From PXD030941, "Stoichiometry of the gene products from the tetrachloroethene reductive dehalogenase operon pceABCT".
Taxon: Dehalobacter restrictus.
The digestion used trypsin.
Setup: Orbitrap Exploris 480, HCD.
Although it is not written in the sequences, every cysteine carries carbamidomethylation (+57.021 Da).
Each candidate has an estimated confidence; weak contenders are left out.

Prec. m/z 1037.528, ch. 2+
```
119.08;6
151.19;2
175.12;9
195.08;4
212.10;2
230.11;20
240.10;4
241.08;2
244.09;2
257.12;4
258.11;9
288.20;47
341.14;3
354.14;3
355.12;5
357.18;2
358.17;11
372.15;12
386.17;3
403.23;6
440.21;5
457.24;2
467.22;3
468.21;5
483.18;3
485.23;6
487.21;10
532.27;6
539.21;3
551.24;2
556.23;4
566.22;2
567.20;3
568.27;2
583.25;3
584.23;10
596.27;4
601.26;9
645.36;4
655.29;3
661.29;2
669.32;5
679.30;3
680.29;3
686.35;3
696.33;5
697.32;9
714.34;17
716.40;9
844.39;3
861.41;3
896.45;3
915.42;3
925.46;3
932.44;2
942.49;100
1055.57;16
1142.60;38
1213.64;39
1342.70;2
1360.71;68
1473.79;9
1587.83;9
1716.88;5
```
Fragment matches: 175.12 y1 +R, 288.20 y2 +I, 403.23 y3 +D, 532.27 y4 +E, 645.36 y5 +I, 716.40 y6 +A, 942.49 y8 +PE, 1055.57 y9 +I, 1142.60 y10 +S, 1213.64 y11 +A, 1360.71 y12 +F, 1473.79 y13 +I, 1587.83 y14 +N, 1716.88 y15 +E, 230.11 b2 +TQ, 358.17 b3 +Q, 487.21 b4 +E, 601.26 b5 +N, 714.34 b6 +I, 861.41 b7 +F, 932.44 b8 +A, 925.46 y8-17, 1342.70 y12-18, 212.10 b2-18, 341.14 b3-17, 583.25 b5-18, 584.23 b5-17, 696.33 b6-18, 697.32 b6-17, 844.39 b7-17, 915.42 b8-17, 686.35 a6, 240.10 internal QE-18, 244.09 internal EN, 257.12 internal QQ, 258.11 internal QE, 354.14 internal QEN-18, 357.18 internal ENI, 372.15 internal QEN, 386.17 internal QQE, 485.23 internal QENI, 655.29 internal PEAIED
Rank 1: TQQENIFASIPEAIEDIR
Match probability: 99%
Chemical formula: C90H144N24O32 | Calculated monoisotopic mass: 2073.0378 Da | Share of listed intensity explained: 88% | Backbone bonds with an ion: 15 of 17 | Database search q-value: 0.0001 | Protein: Riboflavin biosynthesis protein RibBA (ribBA, A0A857DHS9) | Organism: Dehalobacter restrictus | Precursor neutral mass: 2073.041 Da | Residues whose order the peaks leave open: T1-Q2, P11-E12